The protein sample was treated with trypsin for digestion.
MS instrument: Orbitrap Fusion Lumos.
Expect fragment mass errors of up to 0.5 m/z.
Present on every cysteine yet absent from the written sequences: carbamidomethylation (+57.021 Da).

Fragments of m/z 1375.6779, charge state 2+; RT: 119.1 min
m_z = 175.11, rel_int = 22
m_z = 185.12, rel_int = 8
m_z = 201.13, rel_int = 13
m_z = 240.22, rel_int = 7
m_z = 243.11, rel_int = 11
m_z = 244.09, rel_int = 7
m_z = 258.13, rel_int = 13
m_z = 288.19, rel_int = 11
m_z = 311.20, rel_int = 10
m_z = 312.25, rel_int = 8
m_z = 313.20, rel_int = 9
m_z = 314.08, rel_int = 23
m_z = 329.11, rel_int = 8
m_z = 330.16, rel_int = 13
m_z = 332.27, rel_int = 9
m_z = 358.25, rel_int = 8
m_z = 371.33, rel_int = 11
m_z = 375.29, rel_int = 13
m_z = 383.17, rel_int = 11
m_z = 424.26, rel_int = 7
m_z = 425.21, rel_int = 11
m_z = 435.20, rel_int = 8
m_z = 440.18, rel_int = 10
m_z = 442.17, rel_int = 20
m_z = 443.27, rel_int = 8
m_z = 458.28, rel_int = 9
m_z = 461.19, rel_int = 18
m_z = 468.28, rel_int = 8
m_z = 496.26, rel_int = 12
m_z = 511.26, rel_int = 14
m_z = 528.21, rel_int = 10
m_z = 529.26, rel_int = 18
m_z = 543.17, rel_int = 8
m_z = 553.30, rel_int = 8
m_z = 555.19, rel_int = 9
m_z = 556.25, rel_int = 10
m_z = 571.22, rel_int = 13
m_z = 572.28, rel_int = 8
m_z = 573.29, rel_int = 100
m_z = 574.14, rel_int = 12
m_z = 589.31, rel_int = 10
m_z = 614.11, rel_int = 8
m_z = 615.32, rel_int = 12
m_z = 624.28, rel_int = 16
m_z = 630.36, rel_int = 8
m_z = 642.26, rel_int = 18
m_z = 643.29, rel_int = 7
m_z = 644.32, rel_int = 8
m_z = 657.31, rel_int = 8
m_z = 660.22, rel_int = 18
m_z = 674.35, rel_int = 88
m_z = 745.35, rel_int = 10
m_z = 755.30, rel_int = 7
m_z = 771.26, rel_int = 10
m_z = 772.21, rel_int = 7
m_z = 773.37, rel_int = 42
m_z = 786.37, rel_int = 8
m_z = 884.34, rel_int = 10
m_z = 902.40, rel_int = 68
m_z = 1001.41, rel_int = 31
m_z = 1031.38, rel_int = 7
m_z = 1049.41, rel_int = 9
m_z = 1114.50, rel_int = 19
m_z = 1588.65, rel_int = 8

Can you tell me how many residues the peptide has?
Peptide length = 24 residues.

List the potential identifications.
MSLEQALEFIDDDELVEVTPTSIR (almost certain)

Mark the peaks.
175.11 [y1]; 201.13 [b2-H2O]; 288.19 [y2]; 314.08 [b3-H2O]; 332.27 [b3]; 358.25 [y3-NH3]; 375.29 [y3]; 458.28 [y4-H2O]; 461.19 [b4]; 556.25 [y5-NH3]; 571.22 [b5-H2O]; 573.29 [y5]; 574.14 [y5 13C]; 589.31 [b5]; 642.26 [b6-H2O]; 657.31 [y6-NH3]; 660.22 [b6]; 674.35 [y6]; 745.35 [a7]; 755.30 [b7-H2O]; 773.37 [y7 or b7]; 884.34 [b8-H2O]; 902.40 [b8 or y8]; 1001.41 [y9]; 1031.38 [b9-H2O]; 1049.41 [b9]; 1114.50 [y10]; 1588.65 [y14]

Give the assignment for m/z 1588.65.
The ion y14 accounts for m/z 1588.65: the last 14 residues (DDDELVEVTPTSIR), charge 1+.

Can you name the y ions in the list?
y1, y2, y3, y5, y6, y9, y10 and y14.

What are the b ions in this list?
b3, b4, b5, b6 and b9.